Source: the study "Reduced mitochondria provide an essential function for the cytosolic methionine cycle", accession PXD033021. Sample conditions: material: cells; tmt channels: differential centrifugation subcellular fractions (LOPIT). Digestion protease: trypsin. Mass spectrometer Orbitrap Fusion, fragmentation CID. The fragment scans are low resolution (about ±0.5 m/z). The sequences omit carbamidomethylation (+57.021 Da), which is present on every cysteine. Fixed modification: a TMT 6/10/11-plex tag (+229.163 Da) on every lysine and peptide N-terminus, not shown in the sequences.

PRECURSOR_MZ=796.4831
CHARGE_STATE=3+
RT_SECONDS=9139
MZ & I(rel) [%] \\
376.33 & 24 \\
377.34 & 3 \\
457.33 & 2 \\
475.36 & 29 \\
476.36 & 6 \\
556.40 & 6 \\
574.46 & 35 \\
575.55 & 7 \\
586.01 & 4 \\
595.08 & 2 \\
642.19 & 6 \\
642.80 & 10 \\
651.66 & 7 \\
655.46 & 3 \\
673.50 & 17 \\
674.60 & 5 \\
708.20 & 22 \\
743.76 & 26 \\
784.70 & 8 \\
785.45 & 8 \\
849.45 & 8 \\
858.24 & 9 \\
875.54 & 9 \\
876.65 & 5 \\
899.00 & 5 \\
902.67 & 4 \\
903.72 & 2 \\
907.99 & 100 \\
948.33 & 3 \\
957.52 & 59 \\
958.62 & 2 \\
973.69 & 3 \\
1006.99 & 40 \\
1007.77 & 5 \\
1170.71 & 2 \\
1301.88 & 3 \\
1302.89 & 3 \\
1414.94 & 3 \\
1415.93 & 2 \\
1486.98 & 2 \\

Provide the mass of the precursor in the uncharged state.
2386.427 Da; that is (m/z − 1.00728) times 3.

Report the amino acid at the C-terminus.
Lysine (K)

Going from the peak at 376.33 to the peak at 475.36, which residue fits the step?
It works out to 99.03, which fits valine (V) (residue mass 99.07).

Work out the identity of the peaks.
{"y1": 376.33, "y2": 475.36, "y3": 574.46, "y4": 673.50, "y6": 902.67, "y7": 973.69, "b7": 875.54, "b11": 1301.88, "b11 2+": 651.66, "b12": 1414.94, "b12 2+": 708.20, "b13 2+": 743.76, "b15 2+": 858.24, "b16 2+": 907.99, "b17 2+": 957.52, "b18 2+": 1006.99, "y2-H2O": 457.33, "y4-H2O": 655.46, "b10-H2O 2+": 586.01, "b11-H2O 2+ or b11-NH3 2+": 642.80, "b15-H2O 2+ or b15-NH3 2+": 849.45, "y1 isotope": 377.34, "y2 isotope": 476.36, "y3 isotope": 575.55, "y4 isotope": 674.60, "b7 isotope": 876.65, "y6 isotope": 903.72, "b11 isotope": 1302.89}

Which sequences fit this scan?
  VGIGATFPESILATQVVVK	99%

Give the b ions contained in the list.
b7, b11, b12, b13, b15, b16, b17 and b18.